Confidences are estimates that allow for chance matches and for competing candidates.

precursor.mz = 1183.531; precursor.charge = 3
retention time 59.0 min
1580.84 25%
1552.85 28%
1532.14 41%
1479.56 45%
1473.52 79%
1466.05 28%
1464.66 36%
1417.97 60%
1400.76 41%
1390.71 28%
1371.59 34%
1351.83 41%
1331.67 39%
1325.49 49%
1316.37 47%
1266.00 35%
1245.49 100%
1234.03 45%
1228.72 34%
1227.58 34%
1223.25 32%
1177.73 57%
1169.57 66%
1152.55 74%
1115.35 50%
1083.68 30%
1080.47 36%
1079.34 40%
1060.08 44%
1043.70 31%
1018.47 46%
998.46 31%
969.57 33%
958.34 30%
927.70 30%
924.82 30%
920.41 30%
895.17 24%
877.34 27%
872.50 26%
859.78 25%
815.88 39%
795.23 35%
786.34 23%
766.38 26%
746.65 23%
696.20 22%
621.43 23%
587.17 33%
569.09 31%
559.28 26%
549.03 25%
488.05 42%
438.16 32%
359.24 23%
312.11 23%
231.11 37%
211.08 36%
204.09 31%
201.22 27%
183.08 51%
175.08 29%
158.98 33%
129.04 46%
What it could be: {"TGAEEVQDDNWGETTTAITGTSEHSISQEDIAR": 0.90}
Chemical formula: C145H226N42O62 | Calculated mass: 3547.5823 Da | Matched intensity: 31% | Backbone bonds with an ion: 12 of 32 | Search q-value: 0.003 | Protein's organism: Mus musculus | Measured neutral mass: 3547.571 Da
Fragment assignments: 1245.49 b11 or y23^2, 1473.52 b28^2, 1152.55 y22^2, 1417.97 y26^2, 1177.73 precursor-18^3, 1018.47 y9, 488.05 b5, 815.88 y15^2, 1266.00 b24^2, 1371.59 y12, 587.17 b6, 958.34 y18^2, 175.08 y1, 872.50 y16^2, 559.28 a6, 359.24 y3

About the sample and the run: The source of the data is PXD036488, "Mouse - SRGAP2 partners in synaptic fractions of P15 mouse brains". The biological material was derived from Mus musculus. Sample details: strain: Swiss; material: brain synaptic membrane fraction; time: postnatal day 15; extract: co-immunoprecipitation, on-bead tryptic digest. Protein digestion was performed with trypsin. Spectra were recorded on Orbitrap Fusion using HCD fragmentation. Fragment m/z values are accurate only to about 0.5.